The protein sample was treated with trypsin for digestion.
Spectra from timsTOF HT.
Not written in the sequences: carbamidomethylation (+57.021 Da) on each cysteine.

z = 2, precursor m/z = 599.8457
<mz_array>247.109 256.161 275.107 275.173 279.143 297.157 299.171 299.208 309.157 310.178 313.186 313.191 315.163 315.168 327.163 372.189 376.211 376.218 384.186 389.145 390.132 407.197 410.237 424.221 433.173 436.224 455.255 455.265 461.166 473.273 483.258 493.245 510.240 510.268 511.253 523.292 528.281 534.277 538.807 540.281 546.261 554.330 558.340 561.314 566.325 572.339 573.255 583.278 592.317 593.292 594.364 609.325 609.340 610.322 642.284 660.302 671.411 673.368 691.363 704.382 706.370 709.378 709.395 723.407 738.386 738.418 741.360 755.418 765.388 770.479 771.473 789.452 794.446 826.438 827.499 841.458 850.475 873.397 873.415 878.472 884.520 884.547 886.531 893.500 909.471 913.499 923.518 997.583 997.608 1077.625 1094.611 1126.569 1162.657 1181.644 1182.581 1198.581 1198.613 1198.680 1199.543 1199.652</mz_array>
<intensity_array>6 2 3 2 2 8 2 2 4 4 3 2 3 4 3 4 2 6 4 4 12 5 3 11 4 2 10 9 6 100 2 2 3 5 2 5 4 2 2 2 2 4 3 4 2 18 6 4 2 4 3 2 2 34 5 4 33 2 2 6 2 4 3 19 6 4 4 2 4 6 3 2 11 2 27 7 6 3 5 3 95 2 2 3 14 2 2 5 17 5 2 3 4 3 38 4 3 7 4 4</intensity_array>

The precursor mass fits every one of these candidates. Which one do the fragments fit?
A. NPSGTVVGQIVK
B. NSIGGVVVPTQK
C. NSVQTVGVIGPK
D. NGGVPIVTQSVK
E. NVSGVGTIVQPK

B; NSIGGVVVPTQK.

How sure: almost certain
Ions assigned: 275.173 (y(2)) | 297.157 (b(3)-H2O) | 313.186 (int(GGVV)) | 315.168 (b(3)) | 372.189 (b(4)) | 376.218 (y(3)) | 455.265 (y(4)-H2O) | 473.273 (y(4)) | 510.268 (b(6)-H2O) | 511.253 (b(6)-NH3) | 528.281 (b(6)) | 554.330 (y(5)-H2O) | 572.339 (y(5)) | 609.340 (b(7)-H2O) | 610.322 (b(7)-NH3) | 671.411 (y(6)) | 709.395 (b(8)-NH3) | 770.479 (y(7)) | 827.499 (y(8)) | 884.520 (y(9)) | 997.608 (y(10)) | 1198.680 (precursor)
Looks chimeric with: QYDALSVNYK (2+, m/z 600.80): 310.178 (y(2)) | 424.221 (y(3)) | 523.292 (y(4)) | 723.407 (y(6)) | 794.446 (y(7)) | 909.471 (y(8))